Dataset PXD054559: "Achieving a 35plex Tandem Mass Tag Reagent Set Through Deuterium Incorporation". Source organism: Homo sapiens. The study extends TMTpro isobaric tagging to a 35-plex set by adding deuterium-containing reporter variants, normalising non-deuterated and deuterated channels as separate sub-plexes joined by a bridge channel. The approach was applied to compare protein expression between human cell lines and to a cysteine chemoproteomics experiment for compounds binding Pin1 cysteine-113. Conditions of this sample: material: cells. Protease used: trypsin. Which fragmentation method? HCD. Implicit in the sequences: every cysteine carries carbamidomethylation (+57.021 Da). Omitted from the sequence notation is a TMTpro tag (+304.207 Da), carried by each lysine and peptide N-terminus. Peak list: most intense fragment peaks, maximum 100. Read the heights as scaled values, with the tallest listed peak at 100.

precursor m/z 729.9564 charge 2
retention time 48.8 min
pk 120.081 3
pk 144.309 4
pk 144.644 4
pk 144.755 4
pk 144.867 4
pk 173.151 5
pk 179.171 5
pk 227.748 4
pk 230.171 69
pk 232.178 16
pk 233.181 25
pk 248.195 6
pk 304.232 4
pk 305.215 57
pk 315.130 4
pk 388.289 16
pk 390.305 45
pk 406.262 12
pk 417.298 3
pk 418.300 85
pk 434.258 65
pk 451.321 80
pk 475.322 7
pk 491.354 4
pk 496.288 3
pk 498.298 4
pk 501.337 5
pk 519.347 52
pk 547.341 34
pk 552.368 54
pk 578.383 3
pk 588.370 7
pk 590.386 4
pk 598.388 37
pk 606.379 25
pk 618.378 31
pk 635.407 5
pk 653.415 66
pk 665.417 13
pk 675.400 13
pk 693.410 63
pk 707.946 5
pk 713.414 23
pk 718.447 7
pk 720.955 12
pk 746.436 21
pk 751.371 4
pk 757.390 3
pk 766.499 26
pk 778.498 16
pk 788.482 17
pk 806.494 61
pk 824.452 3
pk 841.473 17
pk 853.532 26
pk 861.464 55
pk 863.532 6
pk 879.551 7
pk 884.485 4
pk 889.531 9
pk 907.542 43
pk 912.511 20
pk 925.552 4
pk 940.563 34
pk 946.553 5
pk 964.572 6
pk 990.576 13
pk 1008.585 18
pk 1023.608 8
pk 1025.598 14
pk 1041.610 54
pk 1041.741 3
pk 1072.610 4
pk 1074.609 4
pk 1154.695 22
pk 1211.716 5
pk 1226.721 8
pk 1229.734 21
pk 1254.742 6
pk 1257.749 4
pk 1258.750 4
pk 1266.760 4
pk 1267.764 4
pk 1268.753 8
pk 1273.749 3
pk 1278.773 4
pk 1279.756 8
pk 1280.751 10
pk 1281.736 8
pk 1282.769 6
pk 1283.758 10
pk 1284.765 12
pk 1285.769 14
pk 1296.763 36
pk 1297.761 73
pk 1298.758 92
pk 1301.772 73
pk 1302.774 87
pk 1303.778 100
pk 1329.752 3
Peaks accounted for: 451.321 y1, 552.368 y2, 653.415 y3, 766.499 y4, 853.532 y5, 940.563 y6, 1041.610 y7, 418.300 b1, 519.347 b2, 606.379 b3, 693.410 b4, 806.494 b5, 907.542 b6, 1008.585 b7, 635.407 y3-H2O, 1023.608 y7-H2O, 501.337 b2-H2O, 588.370 b3-H2O, 675.400 b4-H2O, 788.482 b5-H2O, 889.531 b6-H2O, 990.576 b7-H2O, 390.305 a1, 491.354 a2, 578.383 a3, 665.417 a4, 778.498 a5, 879.551 a6, 720.955 precursor-H2O 2+, 305.215 intact tag
Best match: LTSSLTTK (prob. 0.90); else LTSSITTK (prob. 0.05)
I/L variants: identical fragment masses.
Modifications: only the fixed ones
Chemical formula: C52[13C]14H117N11[15N]4O20
Calculated monoisotopic mass: 1457.8950 Da
Mass error: +2.2 ppm
Matched intensity: 43%
Bonds covered: 7 of 7
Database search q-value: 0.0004
Stretches of unproven order: none
Apparently also in the isolation window: EIAQDFK [z=2] - 547.341 b2, 598.388 y2, 618.378 b3, 713.414 y3, 746.436 b4, 841.473 y4, 861.464 b5, 912.511 y5, 1025.598 y6